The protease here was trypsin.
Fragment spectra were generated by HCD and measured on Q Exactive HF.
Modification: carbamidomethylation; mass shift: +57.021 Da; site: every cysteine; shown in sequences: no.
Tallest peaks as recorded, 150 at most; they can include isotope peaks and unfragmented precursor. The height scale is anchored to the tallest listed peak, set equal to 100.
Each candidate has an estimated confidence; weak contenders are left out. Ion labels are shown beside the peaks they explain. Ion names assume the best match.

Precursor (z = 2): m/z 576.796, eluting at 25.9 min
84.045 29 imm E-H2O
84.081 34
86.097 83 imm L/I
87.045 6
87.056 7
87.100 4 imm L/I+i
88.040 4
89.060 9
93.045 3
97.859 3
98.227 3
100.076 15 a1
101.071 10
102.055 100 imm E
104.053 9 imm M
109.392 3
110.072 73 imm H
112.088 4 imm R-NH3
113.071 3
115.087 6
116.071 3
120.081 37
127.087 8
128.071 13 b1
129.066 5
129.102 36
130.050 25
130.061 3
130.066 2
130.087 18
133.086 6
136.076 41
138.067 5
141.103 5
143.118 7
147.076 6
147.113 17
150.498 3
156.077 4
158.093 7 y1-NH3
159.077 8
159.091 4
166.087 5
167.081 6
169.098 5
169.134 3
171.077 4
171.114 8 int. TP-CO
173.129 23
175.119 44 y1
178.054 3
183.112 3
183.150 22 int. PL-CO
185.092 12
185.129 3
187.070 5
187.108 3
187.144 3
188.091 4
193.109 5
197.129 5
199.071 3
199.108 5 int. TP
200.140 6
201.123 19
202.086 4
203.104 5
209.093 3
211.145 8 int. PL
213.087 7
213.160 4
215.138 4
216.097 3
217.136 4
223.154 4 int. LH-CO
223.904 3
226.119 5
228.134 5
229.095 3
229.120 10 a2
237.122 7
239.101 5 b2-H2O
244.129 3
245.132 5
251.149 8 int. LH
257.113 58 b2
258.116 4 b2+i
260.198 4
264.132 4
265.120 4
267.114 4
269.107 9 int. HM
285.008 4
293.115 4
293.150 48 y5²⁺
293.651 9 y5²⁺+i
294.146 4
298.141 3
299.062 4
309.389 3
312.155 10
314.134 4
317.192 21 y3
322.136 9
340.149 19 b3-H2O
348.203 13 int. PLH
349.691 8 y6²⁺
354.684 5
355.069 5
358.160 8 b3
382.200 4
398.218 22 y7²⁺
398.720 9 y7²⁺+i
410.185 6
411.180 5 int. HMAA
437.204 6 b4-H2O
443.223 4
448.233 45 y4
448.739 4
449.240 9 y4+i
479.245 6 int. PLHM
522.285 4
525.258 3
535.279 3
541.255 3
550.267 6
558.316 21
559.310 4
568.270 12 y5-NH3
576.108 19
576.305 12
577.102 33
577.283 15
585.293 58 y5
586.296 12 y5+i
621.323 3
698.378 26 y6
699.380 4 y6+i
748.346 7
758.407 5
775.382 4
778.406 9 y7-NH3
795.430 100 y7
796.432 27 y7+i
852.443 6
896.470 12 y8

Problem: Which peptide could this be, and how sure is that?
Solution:
1) (fo)-VETPLHMAAR (90%)

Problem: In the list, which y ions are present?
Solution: y1, y3, y4, y5, y6, y7 and y8.

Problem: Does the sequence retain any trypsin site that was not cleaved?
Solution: No missed sites.

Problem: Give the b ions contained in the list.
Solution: b1, b2 and b3.